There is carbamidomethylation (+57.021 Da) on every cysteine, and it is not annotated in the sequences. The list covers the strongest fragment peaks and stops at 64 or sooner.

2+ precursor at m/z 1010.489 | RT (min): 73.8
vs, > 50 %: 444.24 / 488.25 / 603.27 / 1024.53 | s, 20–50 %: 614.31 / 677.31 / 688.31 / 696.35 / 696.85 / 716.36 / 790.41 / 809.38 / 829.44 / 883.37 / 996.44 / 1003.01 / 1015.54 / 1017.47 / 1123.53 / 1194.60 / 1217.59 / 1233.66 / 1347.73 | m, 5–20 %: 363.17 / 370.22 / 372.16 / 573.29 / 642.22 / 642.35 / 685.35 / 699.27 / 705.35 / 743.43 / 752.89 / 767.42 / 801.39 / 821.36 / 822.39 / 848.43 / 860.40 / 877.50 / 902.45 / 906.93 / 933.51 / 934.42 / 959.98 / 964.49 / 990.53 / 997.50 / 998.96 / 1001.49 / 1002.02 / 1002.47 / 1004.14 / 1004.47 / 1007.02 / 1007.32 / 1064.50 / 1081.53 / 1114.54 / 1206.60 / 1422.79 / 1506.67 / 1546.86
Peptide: [Acetyl]-MFSSM[Oxidation]QILPLEAPPTDGK, probability 80% or [Acetyl]-M[Oxidation]FSSMQILPLEAPPTDGK, probability 10%
Localization is not certain.
Peak annotations for the first candidate: 614.31 [y6] | 685.35 [y7] | 1024.53 [y10] | 642.22 [b5] | 883.37 [b7] | 996.44 [b8] | 1206.60 [b10] | 1233.66 [y12-NH3] | 1001.49 [precursor-H2O^2+]

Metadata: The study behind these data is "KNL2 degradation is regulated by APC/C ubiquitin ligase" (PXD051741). The sample was taken from Arabidopsis thaliana. The sample: extract: IgG bead affinity purification, in-gel tryptic digest. Protease: trypsin. MS instrument: maXis.